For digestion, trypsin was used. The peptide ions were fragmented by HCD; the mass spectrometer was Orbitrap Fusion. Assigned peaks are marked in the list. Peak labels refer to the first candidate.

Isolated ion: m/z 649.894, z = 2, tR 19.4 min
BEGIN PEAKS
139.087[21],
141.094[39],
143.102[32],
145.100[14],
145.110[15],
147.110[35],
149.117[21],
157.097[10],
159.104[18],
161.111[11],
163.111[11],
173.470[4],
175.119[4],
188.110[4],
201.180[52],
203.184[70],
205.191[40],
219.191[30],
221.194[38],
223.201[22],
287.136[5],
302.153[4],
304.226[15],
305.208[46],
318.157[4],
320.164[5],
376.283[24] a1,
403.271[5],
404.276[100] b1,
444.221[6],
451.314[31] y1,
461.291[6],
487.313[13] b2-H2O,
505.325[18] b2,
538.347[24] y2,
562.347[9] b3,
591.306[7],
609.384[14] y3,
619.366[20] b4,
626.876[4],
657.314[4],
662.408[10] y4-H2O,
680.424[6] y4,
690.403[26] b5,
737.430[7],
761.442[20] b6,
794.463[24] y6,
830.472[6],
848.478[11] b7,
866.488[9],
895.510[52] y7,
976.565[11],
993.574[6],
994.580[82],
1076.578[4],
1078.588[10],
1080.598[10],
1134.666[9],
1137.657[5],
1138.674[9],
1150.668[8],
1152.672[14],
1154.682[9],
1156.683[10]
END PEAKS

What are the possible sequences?
  (itraq8)-VTGGAASK(itraq8)	confident, 99%

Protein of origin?
Large ribosomal subunit protein uL29 (RPL35, Q29361), residues 36 to 43; it is shared, with other genes numbering 2.

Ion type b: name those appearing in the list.
b1, b2, b3, b4, b5, b6 and b7.

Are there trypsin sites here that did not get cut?
Zero missed sites.

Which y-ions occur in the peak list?
y1, y2, y3, y4, y6 and y7.